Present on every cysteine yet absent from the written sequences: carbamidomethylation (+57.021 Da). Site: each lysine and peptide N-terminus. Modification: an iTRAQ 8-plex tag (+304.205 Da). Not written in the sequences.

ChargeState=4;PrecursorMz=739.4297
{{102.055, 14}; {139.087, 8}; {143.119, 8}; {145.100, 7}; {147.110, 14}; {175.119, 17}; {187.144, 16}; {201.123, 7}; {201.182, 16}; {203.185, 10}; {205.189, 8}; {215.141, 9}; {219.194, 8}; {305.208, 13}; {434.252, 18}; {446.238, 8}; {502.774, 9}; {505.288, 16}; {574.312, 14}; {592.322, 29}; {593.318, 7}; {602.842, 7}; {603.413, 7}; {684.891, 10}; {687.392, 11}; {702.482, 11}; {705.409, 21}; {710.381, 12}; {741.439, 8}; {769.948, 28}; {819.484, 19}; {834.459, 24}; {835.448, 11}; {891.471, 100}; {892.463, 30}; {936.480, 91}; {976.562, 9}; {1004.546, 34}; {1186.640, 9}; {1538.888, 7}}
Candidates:
1. EASLEGIVTIVGLKPETTYAVR, probability 99%
Modified residues: only the fixed ones
Precursor error: -1.8 ppm
Backbone bonds with an ion: 14 of 21
Measured neutral mass: 2953.690 Da
Order not fixed by the main ion series: V8-I10, P15-E16, T17-V21
Fragment annotation: 102.055 = E immonium, 175.119 = y1, 187.144 = int(TI-CO), 201.123 = int(SL), 215.141 = int(TI), 434.252 = b1, 505.288 = b2, 574.312 = b3-H2O, 592.322 = b3, 603.413 = int(GLK), 684.891 = y9^2, 687.392 = b4-H2O, 702.482 = int(VGLK), 705.409 = b4, 710.381 = y6, 741.439 = y10^2, 769.948 = y11^2, 819.484 = y12^2, 834.459 = b5, 891.471 = b6, 936.480 = y8, 976.562 = a7, 1004.546 = b7, 1186.640 = b9-H2O, 1538.888 = y11

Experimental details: Organism of origin: Capra hircus. Conditions of this sample: strain: Anhui white goat; material: ovary; itraq mix: prepubertal and pubertal ovaries. The enzyme used for digestion was trypsin. Data acquired on Q Exactive HF.